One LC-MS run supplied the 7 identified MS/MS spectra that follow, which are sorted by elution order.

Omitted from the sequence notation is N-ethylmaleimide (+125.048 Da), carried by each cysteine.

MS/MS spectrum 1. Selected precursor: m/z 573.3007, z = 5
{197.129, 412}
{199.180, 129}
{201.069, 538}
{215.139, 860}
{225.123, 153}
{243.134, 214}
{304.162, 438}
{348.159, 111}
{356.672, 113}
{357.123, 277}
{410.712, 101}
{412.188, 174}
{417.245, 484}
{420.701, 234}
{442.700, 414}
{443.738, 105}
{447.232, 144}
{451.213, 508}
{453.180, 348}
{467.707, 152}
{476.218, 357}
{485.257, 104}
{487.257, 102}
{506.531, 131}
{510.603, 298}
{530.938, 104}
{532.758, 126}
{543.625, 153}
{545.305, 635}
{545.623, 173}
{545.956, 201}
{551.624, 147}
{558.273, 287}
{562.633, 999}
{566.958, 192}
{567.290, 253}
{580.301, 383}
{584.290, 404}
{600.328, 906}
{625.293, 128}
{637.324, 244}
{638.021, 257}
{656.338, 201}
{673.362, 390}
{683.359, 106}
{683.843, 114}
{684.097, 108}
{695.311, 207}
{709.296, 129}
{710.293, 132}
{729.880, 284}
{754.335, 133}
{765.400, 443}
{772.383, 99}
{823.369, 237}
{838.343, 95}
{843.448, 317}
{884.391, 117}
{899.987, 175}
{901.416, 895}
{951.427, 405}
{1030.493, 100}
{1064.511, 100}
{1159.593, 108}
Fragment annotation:
- 447.232: y4
- 584.290: y5
- 683.359: y6
- 410.712: y7^2+
- 1159.593: y10
- 580.301: y10^2+
- 637.324: y11^2+
- 729.880: y13^2+
- 765.400: y14^2+
- 510.603: y14^3+
- 543.625: y15^3+
- 843.448: y16^2+
- 562.633: y16^3+
- 899.987: y17^2+
- 600.328: y17^3+
- 638.021: y18^3+
- 695.311: b7
- 348.159: b7^2+
- 823.369: b8
- 412.188: b8^2+
- 951.427: b9
- 476.218: b9^2+
- 1064.511: b10
- 532.758: b10^2+
- 467.707: b9-17^2+
- 215.139: int. IE-28
- 225.123: int. IE-18
- 243.134: int. IE
Matches:
1) LGGHNSEQQIIGVAGKNPIEHVHSQGR (prob. 99%)

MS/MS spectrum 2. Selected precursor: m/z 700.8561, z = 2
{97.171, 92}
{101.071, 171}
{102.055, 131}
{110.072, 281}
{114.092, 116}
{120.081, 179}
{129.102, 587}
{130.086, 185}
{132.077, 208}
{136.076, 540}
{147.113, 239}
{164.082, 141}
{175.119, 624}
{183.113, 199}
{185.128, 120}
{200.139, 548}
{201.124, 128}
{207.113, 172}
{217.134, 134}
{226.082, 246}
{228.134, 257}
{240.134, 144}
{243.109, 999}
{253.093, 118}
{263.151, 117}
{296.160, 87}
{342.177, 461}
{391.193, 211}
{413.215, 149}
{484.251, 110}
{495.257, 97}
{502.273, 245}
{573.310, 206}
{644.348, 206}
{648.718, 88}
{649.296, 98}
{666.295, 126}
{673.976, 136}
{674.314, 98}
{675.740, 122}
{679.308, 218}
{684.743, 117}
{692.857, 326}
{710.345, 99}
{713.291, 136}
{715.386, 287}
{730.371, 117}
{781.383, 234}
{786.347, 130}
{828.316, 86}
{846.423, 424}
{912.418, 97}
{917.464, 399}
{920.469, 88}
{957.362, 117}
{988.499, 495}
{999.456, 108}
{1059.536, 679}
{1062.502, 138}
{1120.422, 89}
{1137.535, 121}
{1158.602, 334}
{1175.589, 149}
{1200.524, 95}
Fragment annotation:
- 175.119: y1
- 502.273: y5
- 573.310: y6
- 644.348: y7
- 715.386: y8
- 846.423: y9
- 917.464: y10
- 988.499: y11
- 1059.536: y12
- 1158.602: y13
- 243.109: b2
- 342.177: b3
- 413.215: b4
- 484.251: b5
- 226.082: b2-17
- 200.139: int. QV-28
- 228.134: int. QV
- 101.071: imm(Q)
Matches:
1) NQVAAAMAAAGAAQR (prob. 99%)

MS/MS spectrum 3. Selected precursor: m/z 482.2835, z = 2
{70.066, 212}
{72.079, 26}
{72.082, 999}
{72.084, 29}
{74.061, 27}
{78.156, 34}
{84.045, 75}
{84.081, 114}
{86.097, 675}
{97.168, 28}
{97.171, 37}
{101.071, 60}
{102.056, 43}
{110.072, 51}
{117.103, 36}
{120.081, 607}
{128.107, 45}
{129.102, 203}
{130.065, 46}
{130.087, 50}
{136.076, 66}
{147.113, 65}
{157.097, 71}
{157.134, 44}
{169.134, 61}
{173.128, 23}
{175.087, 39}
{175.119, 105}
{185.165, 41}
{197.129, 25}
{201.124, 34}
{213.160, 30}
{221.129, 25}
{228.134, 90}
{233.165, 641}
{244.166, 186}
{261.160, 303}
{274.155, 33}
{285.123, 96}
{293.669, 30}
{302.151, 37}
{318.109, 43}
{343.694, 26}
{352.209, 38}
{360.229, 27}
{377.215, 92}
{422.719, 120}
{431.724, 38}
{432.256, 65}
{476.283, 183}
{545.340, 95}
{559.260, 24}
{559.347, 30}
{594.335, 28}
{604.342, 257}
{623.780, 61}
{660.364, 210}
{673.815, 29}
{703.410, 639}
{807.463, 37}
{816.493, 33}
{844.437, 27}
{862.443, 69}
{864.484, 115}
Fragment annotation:
- 175.119: y1
- 377.215: y3
- 476.283: y4
- 604.342: y5
- 703.410: y6
- 352.209: y6^2+
- 816.493: y7
- 261.160: b2
- 360.229: b3
- 293.669: y5-18^2+
- 343.694: y6-17^2+
- 233.165: a2
- 173.128: int. VT-28
- 185.165: int. IV-28
- 201.124: int. VT
- 213.160: int. IV
- 228.134: int. VQ
- 72.082: imm(V)
- 74.061: imm(T)
- 84.045: imm(Q-17)
- 86.097: imm(L/I)
- 101.071: imm(Q)
- 120.081: imm(F)
Matches:
1) FIVQVTTR (prob. 99%)

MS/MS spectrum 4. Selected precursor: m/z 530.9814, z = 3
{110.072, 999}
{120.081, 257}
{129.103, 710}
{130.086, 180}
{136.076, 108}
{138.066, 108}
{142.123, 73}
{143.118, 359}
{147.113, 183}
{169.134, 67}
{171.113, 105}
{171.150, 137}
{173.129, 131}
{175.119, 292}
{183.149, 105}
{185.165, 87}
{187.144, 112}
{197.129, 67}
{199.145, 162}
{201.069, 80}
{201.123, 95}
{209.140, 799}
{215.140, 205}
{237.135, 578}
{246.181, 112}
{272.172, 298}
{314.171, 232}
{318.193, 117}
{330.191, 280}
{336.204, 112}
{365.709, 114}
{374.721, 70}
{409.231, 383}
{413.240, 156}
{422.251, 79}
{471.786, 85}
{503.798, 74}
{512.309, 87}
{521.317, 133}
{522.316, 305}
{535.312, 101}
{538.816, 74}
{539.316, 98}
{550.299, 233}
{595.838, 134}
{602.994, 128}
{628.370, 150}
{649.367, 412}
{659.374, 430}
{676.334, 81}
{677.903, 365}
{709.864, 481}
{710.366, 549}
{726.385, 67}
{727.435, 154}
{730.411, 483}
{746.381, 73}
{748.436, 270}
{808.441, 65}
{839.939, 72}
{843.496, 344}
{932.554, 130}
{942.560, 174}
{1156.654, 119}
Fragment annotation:
- 175.119: y1
- 272.172: y2
- 409.231: y3
- 522.316: y4
- 659.374: y5
- 330.191: y5^2+
- 730.411: y6
- 365.709: y6^2+
- 843.496: y7
- 422.251: y7^2+
- 942.560: y8
- 471.786: y8^2+
- 521.317: y9^2+
- 1156.654: y10
- 628.370: y11^2+
- 677.903: y12^2+
- 727.435: y13^2+
- 237.135: b2
- 336.204: b3
- 550.299: b5
- 649.367: b6
- 748.436: b7
- 374.721: b7^2+
- 932.554: b9
- 535.312: b10^2+
- 318.193: b3-18
- 209.140: a2
- 171.150: int. VV-28
- 199.145: int. VV
- 314.171: int. VVD
- 413.240: int. VVVD
- 110.072: imm(H)
Matches:
1) HVVVDVVLAHIHPR (prob. 99%)

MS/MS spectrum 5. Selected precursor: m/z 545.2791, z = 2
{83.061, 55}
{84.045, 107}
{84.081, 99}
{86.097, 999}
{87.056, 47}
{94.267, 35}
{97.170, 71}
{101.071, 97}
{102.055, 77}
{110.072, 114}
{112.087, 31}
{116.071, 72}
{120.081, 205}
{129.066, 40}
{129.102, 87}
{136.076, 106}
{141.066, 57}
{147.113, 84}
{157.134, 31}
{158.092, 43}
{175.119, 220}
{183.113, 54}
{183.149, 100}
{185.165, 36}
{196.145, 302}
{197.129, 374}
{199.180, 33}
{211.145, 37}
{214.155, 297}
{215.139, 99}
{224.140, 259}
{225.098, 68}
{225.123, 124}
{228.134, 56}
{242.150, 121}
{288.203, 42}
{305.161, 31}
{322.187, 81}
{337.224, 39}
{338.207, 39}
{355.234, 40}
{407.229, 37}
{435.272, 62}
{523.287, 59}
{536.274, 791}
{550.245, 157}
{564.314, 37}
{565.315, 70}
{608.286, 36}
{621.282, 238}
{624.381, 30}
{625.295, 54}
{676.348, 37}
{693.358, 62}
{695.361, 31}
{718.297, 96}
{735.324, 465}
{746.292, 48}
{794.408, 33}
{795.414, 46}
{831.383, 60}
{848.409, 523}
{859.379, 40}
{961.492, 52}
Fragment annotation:
- 175.119: y1
- 322.187: y2
- 550.245: y3
- 621.282: y4
- 735.324: y5
- 848.409: y6
- 961.492: y7
- 242.150: b2
- 355.234: b3
- 158.092: y1-17
- 305.161: y2-17
- 718.297: y5-17
- 831.383: y6-17
- 224.140: b2-18
- 225.123: b2-17
- 337.224: b3-18
- 338.207: b3-17
- 523.287: b5-17
- 101.071: a1
- 214.155: a2
- 536.274: p-18^2+
- 228.134: int. LN
- 84.045: imm(Q-17)
- 86.097: imm(L/I)
- 87.056: imm(N)
- 112.087: imm(R-17)
- 120.081: imm(F)
Matches:
1) QLLNACFR (prob. 99%)

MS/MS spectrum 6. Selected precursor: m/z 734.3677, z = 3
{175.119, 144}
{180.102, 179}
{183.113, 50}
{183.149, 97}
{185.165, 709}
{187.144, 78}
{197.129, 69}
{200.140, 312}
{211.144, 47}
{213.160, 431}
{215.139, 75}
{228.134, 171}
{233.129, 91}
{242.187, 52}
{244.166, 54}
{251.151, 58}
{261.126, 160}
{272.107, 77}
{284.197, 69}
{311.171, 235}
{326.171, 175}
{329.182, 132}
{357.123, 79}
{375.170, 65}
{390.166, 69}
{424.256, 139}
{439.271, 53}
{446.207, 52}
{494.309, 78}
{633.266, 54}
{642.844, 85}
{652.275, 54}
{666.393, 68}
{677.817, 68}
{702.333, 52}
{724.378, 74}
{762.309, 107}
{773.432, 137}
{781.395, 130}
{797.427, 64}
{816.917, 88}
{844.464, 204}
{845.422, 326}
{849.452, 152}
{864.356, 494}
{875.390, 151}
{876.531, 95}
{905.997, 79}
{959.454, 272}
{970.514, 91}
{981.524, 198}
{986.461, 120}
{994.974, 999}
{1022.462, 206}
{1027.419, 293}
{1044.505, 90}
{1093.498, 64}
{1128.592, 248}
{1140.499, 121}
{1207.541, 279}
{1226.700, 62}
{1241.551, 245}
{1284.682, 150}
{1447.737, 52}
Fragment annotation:
- 175.119: y1
- 773.432: y7
- 844.464: y8
- 981.524: y9
- 1128.592: y10
- 1284.682: y12
- 642.844: y12^2+
- 1447.737: y13
- 724.378: y13^2+
- 781.395: y14^2+
- 816.917: y15^2+
- 845.422: y16^2+
- 959.454: y17^2+
- 994.974: y18^2+
- 1044.505: y19^2+
- 213.160: b2
- 284.197: b3
- 986.461: y18-17^2+
- 185.165: a2
- 357.123: int. ACG
Matches:
1) IVACGANYGVFHASNGQVLR (prob. 99%)
Likely interfering peptide: NLTLYPDYCNK, 2+, precursor 734.84. Ions: b2 228.134, b3 329.182, y4 652.275, y6 864.356, y7 1027.419, y8 1140.499, y9 1241.551

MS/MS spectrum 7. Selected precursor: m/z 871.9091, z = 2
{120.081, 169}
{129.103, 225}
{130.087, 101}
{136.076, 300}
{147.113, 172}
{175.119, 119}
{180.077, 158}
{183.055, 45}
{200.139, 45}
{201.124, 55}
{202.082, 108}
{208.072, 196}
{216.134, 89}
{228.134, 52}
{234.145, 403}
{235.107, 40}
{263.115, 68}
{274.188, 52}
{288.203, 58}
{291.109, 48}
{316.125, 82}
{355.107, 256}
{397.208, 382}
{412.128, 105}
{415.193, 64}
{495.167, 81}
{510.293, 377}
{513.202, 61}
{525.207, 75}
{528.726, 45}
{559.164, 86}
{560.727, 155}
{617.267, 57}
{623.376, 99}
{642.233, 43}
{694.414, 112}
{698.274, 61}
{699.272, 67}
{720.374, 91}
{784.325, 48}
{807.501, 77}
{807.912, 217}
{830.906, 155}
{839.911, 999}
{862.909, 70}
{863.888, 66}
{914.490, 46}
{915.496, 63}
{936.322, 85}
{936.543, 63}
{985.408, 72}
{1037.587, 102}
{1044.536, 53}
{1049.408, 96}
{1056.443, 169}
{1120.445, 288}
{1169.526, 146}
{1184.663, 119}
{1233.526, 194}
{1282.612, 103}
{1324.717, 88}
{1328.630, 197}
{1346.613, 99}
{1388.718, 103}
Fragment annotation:
- 175.119: y1
- 288.203: y2
- 1328.630: y11
- 202.082: b2
- 316.125: b3
- 415.193: b4
- 862.909: p-18^2+
- 120.081: imm(F)
Matches:
1) NSNVPADFLCPGDLR (prob. 90%)

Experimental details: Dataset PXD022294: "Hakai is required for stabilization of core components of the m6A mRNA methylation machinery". The analysed material came from Drosophila melanogaster. Experimental condition: strain: S2R+; material: cells; genotype: control knockdown (lacZ dsRNA). The proteins had been digested by trypsin. Fragmentation by HCD; spectra measured on Q Exactive Plus.